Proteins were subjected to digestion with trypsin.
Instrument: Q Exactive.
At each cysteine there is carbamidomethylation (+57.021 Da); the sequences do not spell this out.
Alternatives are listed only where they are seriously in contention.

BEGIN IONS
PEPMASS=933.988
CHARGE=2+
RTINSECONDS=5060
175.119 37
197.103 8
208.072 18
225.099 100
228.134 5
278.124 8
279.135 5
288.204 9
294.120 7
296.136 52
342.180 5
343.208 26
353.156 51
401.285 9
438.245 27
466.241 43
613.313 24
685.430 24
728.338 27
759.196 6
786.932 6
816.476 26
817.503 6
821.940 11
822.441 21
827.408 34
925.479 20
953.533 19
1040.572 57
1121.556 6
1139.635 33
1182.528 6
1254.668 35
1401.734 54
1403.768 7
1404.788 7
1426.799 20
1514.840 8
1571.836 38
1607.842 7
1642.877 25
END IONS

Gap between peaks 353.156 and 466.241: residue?
Gap of 113.085 observed, consistent with residue mass 113.084 for leucine or isoleucine (L/I).

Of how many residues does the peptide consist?
Residue count: 17.

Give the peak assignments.
b2+ 225.099
y9+ 1040.572
y12+ 1401.734
b3+ 296.136
b4+ 353.156
b5+ 466.241
y14+ 1571.836
y1+ 175.119
y11+ 1254.668
b8+ 827.408
y10+ 1139.635
a5+ 438.245
b7+ 728.338
y7+ 816.476
y15+ 1642.877
y6+ 685.430
b6+ 613.313
y15++ M+1 822.441
precursor-NH3++ 925.479
y8+ 953.533
y15++ 821.940
y2+ 288.204
y3+ 401.285
a2+ 197.103
b3-H2O+ 278.124
b11+ 1182.528
QV internal 228.134

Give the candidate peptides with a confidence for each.
SHAGLFDVSHMGQVILR
Assignment confidence: 0.99

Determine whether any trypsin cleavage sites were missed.
There are none.

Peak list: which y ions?
y1, y2, y3, y6, y7, y8, y9, y10, y11, y12, y14 and y15.

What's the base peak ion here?
m/z 225.099 is due to b2+, that is, the first 2 residues (SH), charge 1+.

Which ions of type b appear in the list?
b2, b3, b4, b5, b6, b7, b8 and b11.